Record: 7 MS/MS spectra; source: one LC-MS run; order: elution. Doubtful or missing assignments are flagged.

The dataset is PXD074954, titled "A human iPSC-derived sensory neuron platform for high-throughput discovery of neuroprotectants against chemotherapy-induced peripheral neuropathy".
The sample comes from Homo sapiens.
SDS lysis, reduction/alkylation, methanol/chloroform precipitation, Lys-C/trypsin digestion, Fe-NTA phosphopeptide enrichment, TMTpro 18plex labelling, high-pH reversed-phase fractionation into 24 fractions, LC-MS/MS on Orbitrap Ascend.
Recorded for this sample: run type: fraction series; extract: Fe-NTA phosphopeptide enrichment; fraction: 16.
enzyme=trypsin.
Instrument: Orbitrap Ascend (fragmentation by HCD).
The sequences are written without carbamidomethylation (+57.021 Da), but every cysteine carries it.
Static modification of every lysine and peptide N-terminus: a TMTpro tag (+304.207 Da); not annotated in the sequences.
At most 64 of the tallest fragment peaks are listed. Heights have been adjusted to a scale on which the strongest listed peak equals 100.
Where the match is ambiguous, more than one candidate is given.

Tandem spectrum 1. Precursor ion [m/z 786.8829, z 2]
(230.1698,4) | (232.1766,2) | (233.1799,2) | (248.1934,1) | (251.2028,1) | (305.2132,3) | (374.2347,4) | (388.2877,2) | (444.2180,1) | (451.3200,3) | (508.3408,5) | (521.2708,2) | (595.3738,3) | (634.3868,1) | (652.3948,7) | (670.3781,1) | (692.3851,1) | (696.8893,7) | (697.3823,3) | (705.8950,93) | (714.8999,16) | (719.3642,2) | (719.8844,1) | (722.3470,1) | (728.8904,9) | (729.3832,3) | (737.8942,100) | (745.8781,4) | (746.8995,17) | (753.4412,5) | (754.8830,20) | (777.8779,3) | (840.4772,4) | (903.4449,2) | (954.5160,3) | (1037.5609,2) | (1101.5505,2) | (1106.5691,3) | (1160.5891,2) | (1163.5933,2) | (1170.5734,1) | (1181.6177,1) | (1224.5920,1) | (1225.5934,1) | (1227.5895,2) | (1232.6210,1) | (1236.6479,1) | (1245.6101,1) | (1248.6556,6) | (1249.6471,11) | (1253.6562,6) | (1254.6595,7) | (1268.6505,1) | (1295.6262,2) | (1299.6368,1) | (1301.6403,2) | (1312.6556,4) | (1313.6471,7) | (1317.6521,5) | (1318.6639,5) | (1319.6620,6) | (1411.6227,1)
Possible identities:
1. S[Phospho]M[Oxidation]NSTGSGK [99%]
Mass error: +0.0 ppm | Cleavages seen: 8 of 8 | Neutral mass: 1571.751 Da
Fragment ions: intact tag = 305.2132 | a1 = 444.2180 | y1 = 451.3200 | y2 = 508.3408 | b2-H3PO4 = 521.2708 | y3 = 595.3738 | y4-H2O = 634.3868 | y4 = 652.3948 | b4-H3PO4 = 722.3470 | prec-H3PO4++ = 737.8942 | y5 = 753.4412 | prec-CH4SO++ = 754.8830 | prec-H2O++ = 777.8779 | y6 = 840.4772 | y7 = 954.5160 | y8-CH4SO = 1037.5609 | y8 = 1101.5505

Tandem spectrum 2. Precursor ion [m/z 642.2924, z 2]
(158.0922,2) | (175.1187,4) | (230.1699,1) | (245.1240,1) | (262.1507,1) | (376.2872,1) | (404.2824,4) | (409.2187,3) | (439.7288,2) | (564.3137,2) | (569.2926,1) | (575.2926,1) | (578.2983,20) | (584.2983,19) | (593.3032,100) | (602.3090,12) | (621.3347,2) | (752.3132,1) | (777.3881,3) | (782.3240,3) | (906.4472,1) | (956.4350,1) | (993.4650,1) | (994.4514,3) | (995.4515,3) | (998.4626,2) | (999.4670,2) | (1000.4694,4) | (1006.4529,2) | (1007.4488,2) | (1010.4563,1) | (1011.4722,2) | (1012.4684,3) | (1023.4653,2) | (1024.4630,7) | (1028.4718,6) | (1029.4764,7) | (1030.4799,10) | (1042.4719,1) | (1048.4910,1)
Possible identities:
1. VCGS[Phospho]SFSR [55%]
2. VCGSS[Phospho]FSR [45%]
Neutral mass: 1282.570 Da
Fragment ions, assuming the first: y1-NH3 = 158.0922 | y1 = 175.1187 | y2-NH3 = 245.1240 | y2 = 262.1507 | a1 = 376.2872 | b1 = 404.2824 | y3 = 409.2187 | b2 = 564.3137 | prec-H3PO4++ = 593.3032 | b3 = 621.3347 | b5-H3PO4 = 777.3881 | y7-H3PO4 = 782.3240

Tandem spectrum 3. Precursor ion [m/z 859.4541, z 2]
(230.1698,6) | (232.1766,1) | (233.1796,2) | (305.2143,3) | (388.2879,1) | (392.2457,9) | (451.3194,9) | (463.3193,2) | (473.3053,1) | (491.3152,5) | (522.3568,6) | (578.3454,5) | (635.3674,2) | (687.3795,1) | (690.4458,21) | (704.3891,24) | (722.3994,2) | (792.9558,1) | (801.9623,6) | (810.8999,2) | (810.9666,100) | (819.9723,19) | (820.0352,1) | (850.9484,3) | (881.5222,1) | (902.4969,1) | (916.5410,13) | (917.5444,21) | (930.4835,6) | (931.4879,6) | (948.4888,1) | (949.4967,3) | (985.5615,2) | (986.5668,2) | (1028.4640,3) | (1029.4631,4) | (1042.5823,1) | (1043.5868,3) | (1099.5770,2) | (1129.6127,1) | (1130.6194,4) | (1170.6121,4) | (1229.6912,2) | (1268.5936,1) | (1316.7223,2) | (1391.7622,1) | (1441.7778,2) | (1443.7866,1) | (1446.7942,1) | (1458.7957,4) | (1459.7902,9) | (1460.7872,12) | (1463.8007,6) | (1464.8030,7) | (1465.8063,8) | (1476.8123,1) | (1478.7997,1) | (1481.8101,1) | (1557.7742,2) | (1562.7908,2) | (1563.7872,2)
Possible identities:
1. SVSGS[Phospho]PEPAAK [99%]
Mass error: -0.5 ppm | Cleavages seen: 8 of 10 | Neutral mass: 1716.894 Da
Fragment ions: intact tag = 305.2143 | b1 = 392.2457 | y1 = 451.3194 | a2 = 463.3193 | b2-H2O = 473.3053 | b2 = 491.3152 | y2 = 522.3568 | b3 = 578.3454 | b4 = 635.3674 | y4 = 690.4458 | b5-H3PO4 = 704.3891 | y6 = 916.5410 | b7-H3PO4 = 930.4835 | b7-H3PO4 isotope = 931.4879 | y7-H3PO4 = 985.5615 | b7 = 1028.4640 | b7 isotope = 1029.4631 | y8-H3PO4 = 1042.5823 | y9-H3PO4 = 1129.6127

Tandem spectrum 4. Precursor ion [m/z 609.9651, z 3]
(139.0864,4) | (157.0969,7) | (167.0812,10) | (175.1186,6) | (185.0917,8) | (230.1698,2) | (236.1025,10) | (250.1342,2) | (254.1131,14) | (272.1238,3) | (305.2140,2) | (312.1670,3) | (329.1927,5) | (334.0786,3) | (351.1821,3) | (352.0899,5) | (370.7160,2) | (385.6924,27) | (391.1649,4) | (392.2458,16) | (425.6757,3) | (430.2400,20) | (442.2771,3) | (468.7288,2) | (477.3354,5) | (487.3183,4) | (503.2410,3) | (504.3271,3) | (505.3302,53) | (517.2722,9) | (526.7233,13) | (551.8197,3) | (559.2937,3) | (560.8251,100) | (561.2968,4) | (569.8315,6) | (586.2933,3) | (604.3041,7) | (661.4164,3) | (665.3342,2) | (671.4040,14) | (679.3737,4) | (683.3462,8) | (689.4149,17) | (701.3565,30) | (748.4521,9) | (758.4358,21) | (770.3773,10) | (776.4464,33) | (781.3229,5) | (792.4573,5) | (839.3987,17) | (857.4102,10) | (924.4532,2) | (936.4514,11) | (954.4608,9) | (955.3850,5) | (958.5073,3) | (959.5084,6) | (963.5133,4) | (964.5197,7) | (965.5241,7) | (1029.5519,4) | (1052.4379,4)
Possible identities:
1. SLPSSPSS[Phospho]PSSPASR [95%]
Mass error: -0.1 ppm | Cleavages seen: 10 of 14 | Neutral mass: 1826.873 Da
Fragment ions: internal PS-CO = 157.0969 | internal PS-H2O = 167.0812 | y1 = 175.1186 | internal PS = 185.0917 | y5-H2O++ = 250.1342 | internal PSS-H2O = 254.1131 | internal PSS = 272.1238 | intact tag = 305.2140 | internal PSS[Phospho]-H2O = 334.0786 | y7++ = 351.1821 | internal PSS[Phospho] = 352.0899 | y8-H3PO4++ = 385.6924 | b1 = 392.2458 | y8-H2O++ = 425.6757 | y4 = 430.2400 | a2 = 477.3354 | b2-H2O = 487.3183 | b2 = 505.3302 | y5 = 517.2722 | y10++ = 526.7233 | y6-H2O = 586.2933 | y6 = 604.3041 | a4 = 661.4164 | b4-H2O = 671.4040 | y7-H2O = 683.3462 | b4 = 689.4149 | y7 = 701.3565 | a5 = 748.4521 | b5-H2O = 758.4358 | y8-H3PO4 = 770.3773 | b5 = 776.4464 | y9-H3PO4 = 857.4102 | y10-H3PO4 = 954.4608 | y9 = 955.3850 | b8-H3PO4 = 1029.5519 | y10 = 1052.4379

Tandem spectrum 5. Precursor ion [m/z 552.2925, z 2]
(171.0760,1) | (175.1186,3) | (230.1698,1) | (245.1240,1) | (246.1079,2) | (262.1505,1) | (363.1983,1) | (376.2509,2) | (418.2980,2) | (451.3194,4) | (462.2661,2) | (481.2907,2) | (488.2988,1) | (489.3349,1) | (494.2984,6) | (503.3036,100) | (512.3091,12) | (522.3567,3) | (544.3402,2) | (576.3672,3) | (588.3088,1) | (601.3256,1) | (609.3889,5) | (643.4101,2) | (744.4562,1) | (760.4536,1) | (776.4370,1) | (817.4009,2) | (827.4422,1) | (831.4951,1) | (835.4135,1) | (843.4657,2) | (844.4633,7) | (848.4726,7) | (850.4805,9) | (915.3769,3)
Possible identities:
1. IGS[Phospho]VTSR [99%]
Mass error: -0.3 ppm | Cleavages seen: 5 of 6 | Neutral mass: 1102.570 Da
Fragment ions: y1 = 175.1186 | y2-NH3 = 245.1240 | y2 = 262.1505 | y3 = 363.1983 | b1 = 418.2980 | y4 = 462.2661 | prec-H3PO4++ = 503.3036 | b3-H3PO4 = 544.3402 | y6-H3PO4 = 588.3088 | b4-H3PO4 = 643.4101 | b5-H3PO4 = 744.4562 | b6-H3PO4 = 831.4951

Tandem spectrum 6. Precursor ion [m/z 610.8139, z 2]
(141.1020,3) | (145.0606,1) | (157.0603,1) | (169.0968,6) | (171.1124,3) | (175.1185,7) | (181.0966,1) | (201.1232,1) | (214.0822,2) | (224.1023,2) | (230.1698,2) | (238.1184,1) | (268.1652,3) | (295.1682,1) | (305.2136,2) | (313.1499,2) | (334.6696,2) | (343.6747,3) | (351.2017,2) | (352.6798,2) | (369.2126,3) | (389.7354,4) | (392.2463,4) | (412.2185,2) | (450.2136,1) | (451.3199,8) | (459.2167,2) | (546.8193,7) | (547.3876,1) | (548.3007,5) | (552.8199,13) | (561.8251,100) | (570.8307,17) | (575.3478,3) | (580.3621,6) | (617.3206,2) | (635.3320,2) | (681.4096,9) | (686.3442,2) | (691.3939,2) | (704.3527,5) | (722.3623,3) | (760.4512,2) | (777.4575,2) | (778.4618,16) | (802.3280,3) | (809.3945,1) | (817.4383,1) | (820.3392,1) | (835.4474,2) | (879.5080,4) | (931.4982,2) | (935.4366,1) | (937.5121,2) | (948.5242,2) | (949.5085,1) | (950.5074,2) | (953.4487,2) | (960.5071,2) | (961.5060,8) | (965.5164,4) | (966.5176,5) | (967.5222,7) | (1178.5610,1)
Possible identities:
1. SSS[Phospho]SSLLR [65%]
2. SS[Phospho]SSSLLR [30%]
Neutral mass: 1219.613 Da
Fragment ions, assuming the first: y1 = 175.1185 | internal SL = 201.1232 | intact tag = 305.2136 | b1 = 392.2463 | b3-H3PO4 = 548.3007 | prec-H3PO4++ = 561.8251 | y5 = 575.3478 | b4-H3PO4 = 635.3320 | b5-H3PO4 = 722.3623 | b5-H2O = 802.3280 | b5 = 820.3392 | b6-H3PO4 = 835.4474 | b7-H3PO4 = 948.5242

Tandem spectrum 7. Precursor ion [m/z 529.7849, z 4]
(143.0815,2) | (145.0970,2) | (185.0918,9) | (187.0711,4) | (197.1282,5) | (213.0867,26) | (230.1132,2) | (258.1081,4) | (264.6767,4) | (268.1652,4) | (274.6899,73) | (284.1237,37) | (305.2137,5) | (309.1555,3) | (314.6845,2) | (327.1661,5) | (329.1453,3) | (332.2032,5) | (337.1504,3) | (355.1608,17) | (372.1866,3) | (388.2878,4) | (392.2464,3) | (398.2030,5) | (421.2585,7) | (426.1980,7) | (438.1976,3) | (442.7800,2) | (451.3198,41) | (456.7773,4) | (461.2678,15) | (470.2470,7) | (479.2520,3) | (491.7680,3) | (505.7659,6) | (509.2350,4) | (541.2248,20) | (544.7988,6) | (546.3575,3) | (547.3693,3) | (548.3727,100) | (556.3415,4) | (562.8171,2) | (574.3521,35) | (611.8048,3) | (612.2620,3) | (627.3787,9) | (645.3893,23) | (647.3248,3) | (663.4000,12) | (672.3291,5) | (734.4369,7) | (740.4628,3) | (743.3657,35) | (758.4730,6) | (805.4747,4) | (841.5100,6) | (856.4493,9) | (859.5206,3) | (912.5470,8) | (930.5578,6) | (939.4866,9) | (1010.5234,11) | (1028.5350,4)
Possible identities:
1. SS[Phospho]IALTAPDAAADPK [95%]
Mass error: -0.2 ppm | Cleavages seen: 10 of 14 | Neutral mass: 2115.110 Da
Fragment ions: internal AA = 143.0815 | internal PD-CO = 185.0918 | internal DA = 187.0711 | internal PD = 213.0867 | internal DAA = 258.1081 | y2++ = 274.6899 | internal APD = 284.1237 | intact tag = 305.2137 | internal DAAA = 329.1453 | y3++ = 332.2032 | internal APDA = 355.1608 | b1 = 392.2464 | internal PDAAA = 426.1980 | y1 = 451.3198 | b2-H3PO4 = 461.2678 | internal PDAAAD = 541.2248 | y8++ = 544.7988 | y2 = 548.3727 | b3-H3PO4 = 574.3521 | b4-H3PO4 = 645.3893 | y3 = 663.4000 | b3 = 672.3291 | y4 = 734.4369 | b4 = 743.3657 | b5-H3PO4 = 758.4730 | y5 = 805.4747 | b5 = 856.4493 | b6-H3PO4 = 859.5206 | b7-H3PO4 = 930.5578 | b6-H2O = 939.4866 | b7-H2O = 1010.5234 | b7 = 1028.5350